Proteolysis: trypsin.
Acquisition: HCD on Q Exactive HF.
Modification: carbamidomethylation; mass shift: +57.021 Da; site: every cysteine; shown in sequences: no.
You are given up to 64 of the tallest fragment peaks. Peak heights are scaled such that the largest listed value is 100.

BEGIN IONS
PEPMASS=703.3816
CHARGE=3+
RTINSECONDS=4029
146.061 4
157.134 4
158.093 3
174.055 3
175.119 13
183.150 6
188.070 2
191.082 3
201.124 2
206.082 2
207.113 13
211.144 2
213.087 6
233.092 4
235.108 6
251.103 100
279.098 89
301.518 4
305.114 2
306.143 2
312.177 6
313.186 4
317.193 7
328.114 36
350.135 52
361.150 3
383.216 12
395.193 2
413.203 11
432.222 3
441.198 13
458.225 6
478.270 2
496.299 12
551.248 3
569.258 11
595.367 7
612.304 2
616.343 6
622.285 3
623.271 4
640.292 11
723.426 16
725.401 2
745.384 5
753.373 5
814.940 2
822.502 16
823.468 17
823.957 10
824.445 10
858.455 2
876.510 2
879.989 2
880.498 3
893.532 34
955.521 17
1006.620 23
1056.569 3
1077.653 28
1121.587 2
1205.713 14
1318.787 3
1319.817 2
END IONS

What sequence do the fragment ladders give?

Taking the precursor at m/z 703.3816 with its charge of 3+, we get a neutral mass of 2107.123 Da.

From a start of water plus a proton (19.018), the y ions read from the C-terminal end:
y1 175.119: +156.101 = R
y2 312.177: +137.058 = H
y3 383.216: +71.039 = A
y4 496.299: +113.083 = L/I
y5 595.367: +99.068 = V
y6 723.426: +128.059 = Q
y7 822.502: +99.076 = V
y8 893.532: +71.030 = A
y9 1006.620: +113.088 = L/I
y10 1077.653: +71.033 = A
y11 1205.713: +128.060 = Q
y12 1318.787: +113.074 = L/I
From the final y ion to the whole peptide (MH+): 789.34 = a stretch of undetermined residues

b ladder as read from the N-terminus, with a proton (1.007) as the base:
b2 279.098: +278.091 = a gap consistent with D + Y, or F + M, or M + M(+15.99)
b3 350.135: +71.037 = A

b 350.135 plus y 1318.787 differs from the neutral mass plus two protons by 440.22 = a stretch of undetermined residues

What the steps support is <gap 278.091>A<gap 440.22>LQALAVQVLAHR; they leave the rest open. L is written for L/I.

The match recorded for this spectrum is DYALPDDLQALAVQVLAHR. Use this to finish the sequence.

278.091 = DY (calculated 278.090)
440.22 = LPDD (calculated 440.191)
Whole peptide: calculated 2107.106 Da, measured 2107.123.

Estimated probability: 0.90
Assignments:
158.093 y1-NH3
175.119 y1
183.150 internal LP-CO
207.113 internal YA-CO
211.144 internal LP
213.087 internal PD
235.108 internal YA
251.103 a2
279.098 b2
312.177 y2
313.186 internal LQA
328.114 internal PDD
350.135 b3
383.216 y3
441.198 internal LPDD
496.299 y4
569.258 internal PDDLQ
595.367 y5
640.292 internal PDDLQA
723.426 y6
814.940 y15-NH3^2+
822.502 y7
876.510 y8-NH3
879.989 y16^2+
880.498 y16^2+ 13C
893.532 y8
1006.620 y9
1077.653 y10
1205.713 y11
1318.787 y12